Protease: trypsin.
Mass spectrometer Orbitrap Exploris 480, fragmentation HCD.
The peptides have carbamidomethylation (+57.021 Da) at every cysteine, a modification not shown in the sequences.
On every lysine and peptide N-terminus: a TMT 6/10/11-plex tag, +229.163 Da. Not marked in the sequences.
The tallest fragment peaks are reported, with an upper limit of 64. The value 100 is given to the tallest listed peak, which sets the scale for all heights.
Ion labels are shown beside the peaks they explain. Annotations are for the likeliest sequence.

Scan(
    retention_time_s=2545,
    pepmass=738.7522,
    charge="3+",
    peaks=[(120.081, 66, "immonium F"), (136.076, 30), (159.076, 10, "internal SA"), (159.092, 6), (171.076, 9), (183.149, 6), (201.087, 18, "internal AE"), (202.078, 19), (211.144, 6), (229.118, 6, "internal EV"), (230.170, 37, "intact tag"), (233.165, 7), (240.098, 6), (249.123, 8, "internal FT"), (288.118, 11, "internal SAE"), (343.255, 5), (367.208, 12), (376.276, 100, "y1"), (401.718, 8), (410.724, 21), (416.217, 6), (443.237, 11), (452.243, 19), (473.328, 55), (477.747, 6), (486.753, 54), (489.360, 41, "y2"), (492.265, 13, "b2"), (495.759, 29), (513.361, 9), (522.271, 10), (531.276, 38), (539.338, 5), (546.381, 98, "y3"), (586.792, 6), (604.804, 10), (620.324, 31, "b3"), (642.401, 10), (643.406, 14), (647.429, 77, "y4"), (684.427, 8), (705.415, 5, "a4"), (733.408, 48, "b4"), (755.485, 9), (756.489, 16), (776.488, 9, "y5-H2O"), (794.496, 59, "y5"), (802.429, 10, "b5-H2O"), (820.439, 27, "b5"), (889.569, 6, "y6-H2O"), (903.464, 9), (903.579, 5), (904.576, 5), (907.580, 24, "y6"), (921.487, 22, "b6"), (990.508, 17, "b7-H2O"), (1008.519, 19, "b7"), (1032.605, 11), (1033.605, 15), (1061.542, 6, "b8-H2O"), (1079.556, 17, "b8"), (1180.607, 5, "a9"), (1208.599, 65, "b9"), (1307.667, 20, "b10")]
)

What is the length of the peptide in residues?
16 residues.

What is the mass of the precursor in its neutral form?
M = (m/z − 1.00728) × 3 = 2213.235 Da.

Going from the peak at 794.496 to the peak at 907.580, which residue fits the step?
The gap is 113.084, which matches leucine or isoleucine (L/I), residue mass 113.084.

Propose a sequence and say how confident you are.
FDQLSTSAEVLFTGIK (0.99)

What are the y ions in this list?
y1, y2, y3, y4, y5 and y6.

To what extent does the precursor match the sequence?
With a calculated m/z of 738.7523, the error comes to -0.1 ppm.